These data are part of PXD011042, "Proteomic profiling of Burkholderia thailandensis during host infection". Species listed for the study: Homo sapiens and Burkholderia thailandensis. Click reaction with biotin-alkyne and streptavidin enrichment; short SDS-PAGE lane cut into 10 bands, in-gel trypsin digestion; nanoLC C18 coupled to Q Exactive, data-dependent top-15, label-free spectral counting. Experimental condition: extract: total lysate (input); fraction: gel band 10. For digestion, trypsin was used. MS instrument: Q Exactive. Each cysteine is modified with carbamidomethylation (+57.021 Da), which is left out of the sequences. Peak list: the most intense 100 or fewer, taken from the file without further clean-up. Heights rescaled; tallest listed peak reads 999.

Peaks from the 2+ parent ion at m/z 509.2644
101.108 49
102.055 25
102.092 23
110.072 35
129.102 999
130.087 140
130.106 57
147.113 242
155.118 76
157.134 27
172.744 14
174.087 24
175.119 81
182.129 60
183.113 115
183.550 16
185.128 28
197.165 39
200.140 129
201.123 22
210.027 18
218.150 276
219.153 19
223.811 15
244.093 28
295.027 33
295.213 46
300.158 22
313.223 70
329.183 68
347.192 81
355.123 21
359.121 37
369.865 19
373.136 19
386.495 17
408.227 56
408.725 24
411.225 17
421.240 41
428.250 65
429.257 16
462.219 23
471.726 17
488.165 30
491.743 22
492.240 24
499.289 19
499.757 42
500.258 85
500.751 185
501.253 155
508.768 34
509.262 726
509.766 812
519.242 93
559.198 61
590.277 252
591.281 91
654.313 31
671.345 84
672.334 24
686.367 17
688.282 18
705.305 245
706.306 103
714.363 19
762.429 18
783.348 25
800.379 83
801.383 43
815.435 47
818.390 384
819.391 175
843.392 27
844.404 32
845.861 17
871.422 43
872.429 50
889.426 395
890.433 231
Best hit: KAIDAGDQ(+0.98)AK
Reliability: 99%
Alternatives: n/a
Modifications: deamidation on Q8 | Molecular formula: C42H72N12O17 | Calculated monoisotopic mass: 1016.5138 Da | Intensity explained: 86% | Backbone bonds with an ion: 9 of 9 | Organism: Burkholderia thailandensis | Observed mass: 1016.514 Da | Order taken from the database: none
Ion assignments: a(1) (101.11), y(1)-H2O (129.10), y(1)-NH3 (130.09), y(1)-H2O M+1 (130.11), y(1) (147.11), int AI-CO (157.13), b(2)-H2O (182.13), b(2)-NH3 (183.11), int AI (185.13), b(2) (200.14), y(2)-NH3 (201.12), y(2) (218.15), y(2) M+1 (219.15), int DAG (244.09), b(3)-H2O (295.21), int AID (300.16), b(3) (313.22), y(3)-H2O (329.18), y(3) (347.19), int DAGD (359.12), int AGDQ(+0.98) (373.14), b(4)-NH3 (411.23), b(4) (428.25), b(4) M+1 (429.26), y(4) (462.22), b(5) (499.29), parent-H2O²⁺ (500.26), parent-NH3²⁺ (500.75), parent-NH3²⁺ M+1 (501.25), parent²⁺ (509.26), parent²⁺ M+1 (509.77), y(5) (519.24), y(6) (590.28), y(6) M+1 (591.28), b(7)-NH3 (654.31), y(7)-NH3 (688.28), y(7) (705.31), y(7) M+1 (706.31), b(8)-NH3 (783.35), b(8) (800.38), b(8) M+1 (801.38), y(8) (818.39), y(8) M+1 (819.39), b(9) (871.42), y(9) (889.43), y(9) M+1 (890.43)